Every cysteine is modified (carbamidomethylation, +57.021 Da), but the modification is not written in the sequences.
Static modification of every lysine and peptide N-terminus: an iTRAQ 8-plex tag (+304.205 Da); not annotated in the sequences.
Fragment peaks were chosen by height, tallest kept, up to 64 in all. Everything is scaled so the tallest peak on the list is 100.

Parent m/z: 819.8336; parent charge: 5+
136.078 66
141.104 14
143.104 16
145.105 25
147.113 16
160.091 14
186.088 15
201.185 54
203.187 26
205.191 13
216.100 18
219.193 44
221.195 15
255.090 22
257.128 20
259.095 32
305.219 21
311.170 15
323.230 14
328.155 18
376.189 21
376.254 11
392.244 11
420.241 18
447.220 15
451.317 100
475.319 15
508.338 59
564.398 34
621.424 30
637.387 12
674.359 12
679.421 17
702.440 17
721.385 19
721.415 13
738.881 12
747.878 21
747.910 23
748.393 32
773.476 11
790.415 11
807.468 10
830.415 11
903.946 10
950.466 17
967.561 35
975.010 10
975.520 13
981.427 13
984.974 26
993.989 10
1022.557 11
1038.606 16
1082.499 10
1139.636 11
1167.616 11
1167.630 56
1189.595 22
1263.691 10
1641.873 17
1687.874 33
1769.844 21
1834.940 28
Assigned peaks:
m/z 451.317: y1 +K
m/z 564.398: y2 +L
m/z 679.421: y3 +D
m/z 420.241: b1 +D
m/z 967.561: b3 +KD
m/z 1038.606: b4 +A
m/z 1167.630: b5 +E
m/z 747.910: b8(2+) +PTE
m/z 1641.873: b9 +F
m/z 950.466: b11(2+) +EE
m/z 993.989: b12(2+) +S
m/z 674.359: b7-H2O(2+)
m/z 738.881: b8-H2O(2+)
m/z 984.974: b12-H2O(2+)
m/z 392.244: a1
m/z 447.220: ALFD internal
Best hit: DKDAEPTEFEESVGQALFDLENTNQDLK
P(correct): 0.90
Mods: only the fixed ones; Elemental formula: C157[13C]21H280N43[15N]3O63; Explained intensity: 30%; Backbone bonds with an ion: 11 of 27; From protein: 40S ribosomal protein S7 (Ahy_B03g065849, A0A445A2S0); Position in protein: 11-38; Order not fixed by the main ion series: K2-D3, P6-E8, V13-Q25

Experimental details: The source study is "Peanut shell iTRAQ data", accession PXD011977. The sample was taken from Arachis hypogaea. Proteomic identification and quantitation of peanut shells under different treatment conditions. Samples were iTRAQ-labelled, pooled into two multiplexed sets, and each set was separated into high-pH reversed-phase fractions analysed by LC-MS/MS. Sample details: run type: fraction series; material: shell; extract: high-pH reversed-phase peptide fraction; itraq channels: mixed treatment conditions. For digestion, trypsin was used. MS instrument: TripleTOF 5600.